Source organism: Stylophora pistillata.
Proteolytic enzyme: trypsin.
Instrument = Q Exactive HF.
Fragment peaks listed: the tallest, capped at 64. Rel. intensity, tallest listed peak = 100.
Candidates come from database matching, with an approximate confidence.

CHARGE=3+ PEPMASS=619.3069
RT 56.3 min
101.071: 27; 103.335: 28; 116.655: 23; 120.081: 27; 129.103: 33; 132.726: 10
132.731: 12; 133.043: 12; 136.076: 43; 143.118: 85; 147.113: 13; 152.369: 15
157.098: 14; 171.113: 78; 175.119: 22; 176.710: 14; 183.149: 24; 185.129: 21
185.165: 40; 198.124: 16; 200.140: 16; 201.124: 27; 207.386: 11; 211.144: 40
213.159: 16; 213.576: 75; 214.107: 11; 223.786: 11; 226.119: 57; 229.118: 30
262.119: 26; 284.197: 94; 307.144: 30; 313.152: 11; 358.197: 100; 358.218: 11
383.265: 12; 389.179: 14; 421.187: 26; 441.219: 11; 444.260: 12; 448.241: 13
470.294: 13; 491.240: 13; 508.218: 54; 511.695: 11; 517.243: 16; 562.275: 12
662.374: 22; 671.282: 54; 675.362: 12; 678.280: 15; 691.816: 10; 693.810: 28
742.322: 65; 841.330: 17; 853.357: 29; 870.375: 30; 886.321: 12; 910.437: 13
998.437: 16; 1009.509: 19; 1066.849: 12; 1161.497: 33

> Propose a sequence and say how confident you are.
AVLVSPQYQQAYSNC[Carbamidomethyl]K
Reliability: 99%

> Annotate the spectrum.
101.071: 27 [imm. Q]; 103.335: 28 [?]; 116.655: 23 [?]; 120.081: 27 [?]; 129.103: 33 [y1-H2O]; 132.726: 10 [?]
132.731: 12 [?]; 133.043: 12 [imm. C(cam)]; 136.076: 43 [imm. Y]; 143.118: 85 [a2]; 147.113: 13 [y1]; 152.369: 15 [?]
157.098: 14 [?]; 171.113: 78 [b2]; 175.119: 22 [?]; 176.710: 14 [?]; 183.149: 24 [?]; 185.129: 21 [?]
185.165: 40 [internal VL-CO]; 198.124: 16 [internal PQ-CO]; 200.140: 16 [?]; 201.124: 27 [?]; 207.386: 11 [?]; 211.144: 40 [?]
213.159: 16 [internal VL]; 213.576: 75 [?]; 214.107: 11 [?]; 223.786: 11 [?]; 226.119: 57 [internal PQ]; 229.118: 30 [?]
262.119: 26 [?]; 284.197: 94 [b3]; 307.144: 30 [y2]; 313.152: 11 [internal SPQ]; 358.197: 100 [?]; 358.218: 11 [?]
383.265: 12 [b4]; 389.179: 14 [internal PQY]; 421.187: 26 [y3]; 441.219: 11 [?]; 444.260: 12 [?]; 448.241: 13 [?]
470.294: 13 [b5]; 491.240: 13 [?]; 508.218: 54 [y4]; 511.695: 11 [?]; 517.243: 16 [internal PQYQ]; 562.275: 12 [?]
662.374: 22 [?]; 671.282: 54 [y5]; 675.362: 12 [?]; 678.280: 15 [?]; 691.816: 10 [?]; 693.810: 28 [y11^2+]
742.322: 65 [y6]; 841.330: 17 [?]; 853.357: 29 [y7-NH3]; 870.375: 30 [y7]; 886.321: 12 [?]; 910.437: 13 [?]
998.437: 16 [y8]; 1009.509: 19 [?]; 1066.849: 12 [?]; 1161.497: 33 [y9]

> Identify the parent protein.
MAM and LDL-receptor class A domain-containing protein 1 (MALRD1, A0A2B4S394), residues 6726 to 6741.

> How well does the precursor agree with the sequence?
Calculation gives m/z 619.3051, hence an error of +2.9 ppm.

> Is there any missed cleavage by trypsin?
It has none.

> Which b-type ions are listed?
b2, b3, b4 and b5.